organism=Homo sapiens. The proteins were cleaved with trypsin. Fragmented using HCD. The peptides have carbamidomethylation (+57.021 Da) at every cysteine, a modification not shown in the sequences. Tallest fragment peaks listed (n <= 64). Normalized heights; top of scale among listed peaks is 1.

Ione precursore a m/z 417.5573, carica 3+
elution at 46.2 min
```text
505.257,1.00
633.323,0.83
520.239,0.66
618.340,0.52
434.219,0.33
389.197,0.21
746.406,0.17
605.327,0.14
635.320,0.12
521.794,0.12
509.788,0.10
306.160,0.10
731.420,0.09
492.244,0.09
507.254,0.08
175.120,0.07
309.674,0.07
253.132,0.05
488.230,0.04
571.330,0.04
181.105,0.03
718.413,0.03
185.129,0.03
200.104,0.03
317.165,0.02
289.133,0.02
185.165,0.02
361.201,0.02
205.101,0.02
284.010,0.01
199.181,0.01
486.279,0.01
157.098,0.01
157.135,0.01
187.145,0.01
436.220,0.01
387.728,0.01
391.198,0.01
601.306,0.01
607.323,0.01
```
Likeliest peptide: RTMMLLAQMR, probability 0.99
Mods: none; Explained intensity: 88%; From protein: Interferon alpha-6 (IFNA6, P05013); Precursor neutral mass: 1249.650 Da; Residues whose order the peaks leave open: R1-M3
Marked peaks: y1 at 175.120 | y2 at 306.160 | y3 at 434.219 | y4 at 505.257 | y4(2+) at 253.132 | y5 at 618.340 | y5(2+) at 309.674 | y6 at 731.420 | b3 at 389.197 | b4 at 520.239 | b5 at 633.323 | b5(2+) at 317.165 | b6 at 746.406 | y2-NH3 at 289.133 | y4-NH3 at 488.230 | a3 at 361.201 | a4 at 492.244 | a5 at 605.327 | a6 at 718.413 | internal LA-CO at 157.135 | internal LA at 185.129 | internal AQ at 200.104